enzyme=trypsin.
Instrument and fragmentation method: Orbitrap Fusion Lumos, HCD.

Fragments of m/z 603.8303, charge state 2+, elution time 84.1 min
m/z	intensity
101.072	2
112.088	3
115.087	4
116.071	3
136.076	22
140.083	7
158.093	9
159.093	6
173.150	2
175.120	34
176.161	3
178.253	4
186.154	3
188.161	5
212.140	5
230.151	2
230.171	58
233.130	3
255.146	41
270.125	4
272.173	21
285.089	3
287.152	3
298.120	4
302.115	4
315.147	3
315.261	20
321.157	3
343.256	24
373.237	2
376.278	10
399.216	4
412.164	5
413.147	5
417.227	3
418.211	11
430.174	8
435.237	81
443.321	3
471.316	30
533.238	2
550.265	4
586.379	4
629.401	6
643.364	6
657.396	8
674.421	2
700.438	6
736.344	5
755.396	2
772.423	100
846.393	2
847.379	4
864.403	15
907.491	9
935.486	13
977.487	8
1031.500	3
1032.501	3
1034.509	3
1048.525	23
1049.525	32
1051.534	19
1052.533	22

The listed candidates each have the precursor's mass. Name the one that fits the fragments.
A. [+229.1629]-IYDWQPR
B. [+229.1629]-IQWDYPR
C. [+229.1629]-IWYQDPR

Choice B, [+229.1629]-IQWDYPR. b and y ions matched: 5 for A, 11 for B and 5 for C.

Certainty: 99%
Interpreted peaks: immonium Q 101.072 | immonium R-NH3 112.088 | immonium Y 136.076 | y1-NH3+ 158.093 | immonium W 159.093 | y1+ 175.120 | cleaved tag 230.171 | y2-NH3+ 255.146 | y2+ 272.173 | internal QW-CO 287.152 | internal WD 302.115 | internal QW 315.147 | a1+ 315.261 | b1+ 343.256 | y3-H2O+ 417.227 | y3-NH3+ 418.211 | internal QWD 430.174 | y3+ 435.237 | a2+ 443.321 | b2+ 471.316 | y4-NH3+ 533.238 | y4+ 550.265 | a3+ 629.401 | b3+ 657.396 | y5+ 736.344 | b4-NH3+ 755.396 | b4+ 772.423 | y6-H2O+ 846.393 | y6-NH3+ 847.379 | y6+ 864.403 | a5+ 907.491 | b5+ 935.486